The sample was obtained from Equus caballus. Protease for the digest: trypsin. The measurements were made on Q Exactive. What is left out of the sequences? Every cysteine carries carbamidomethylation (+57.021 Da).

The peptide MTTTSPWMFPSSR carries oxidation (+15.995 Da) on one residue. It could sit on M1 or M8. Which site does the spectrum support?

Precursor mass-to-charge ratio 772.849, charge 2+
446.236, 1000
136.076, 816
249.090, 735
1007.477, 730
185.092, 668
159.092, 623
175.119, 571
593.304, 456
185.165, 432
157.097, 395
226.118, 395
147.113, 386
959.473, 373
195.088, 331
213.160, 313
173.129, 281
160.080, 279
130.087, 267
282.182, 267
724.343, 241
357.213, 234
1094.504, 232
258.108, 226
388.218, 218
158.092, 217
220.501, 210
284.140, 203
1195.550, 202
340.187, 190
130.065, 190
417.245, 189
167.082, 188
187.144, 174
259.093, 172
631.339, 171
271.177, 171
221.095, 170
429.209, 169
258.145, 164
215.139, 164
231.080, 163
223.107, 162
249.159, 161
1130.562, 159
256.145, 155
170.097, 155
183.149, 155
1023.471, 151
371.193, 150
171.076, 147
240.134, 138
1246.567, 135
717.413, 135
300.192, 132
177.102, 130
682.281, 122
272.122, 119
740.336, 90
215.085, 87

There is a fit between b2+ at 249.090, y6+ at 724.343 and y8+ at 1007.477 and M1, and none between b2+ at 249.090, y6+ at 724.343 and y8+ at 1007.477 and M8. The peptide is M[Oxidation]TTTSPWMFPSSR; the site is M1.

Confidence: high
Annotated peaks: y1-NH3+ = 158.092; imm W = 159.092; y1+ = 175.119; b2-CH4SO+ = 185.092; a2+ = 221.095; b2-H2O+ = 231.080; b2+ = 249.090; internal-PSS = 272.122; y4-NH3+ = 429.209; y4+ = 446.236; y5+ = 593.304; y6+ = 724.343; y8+ = 1007.477; y9+ = 1094.504; y10+ = 1195.550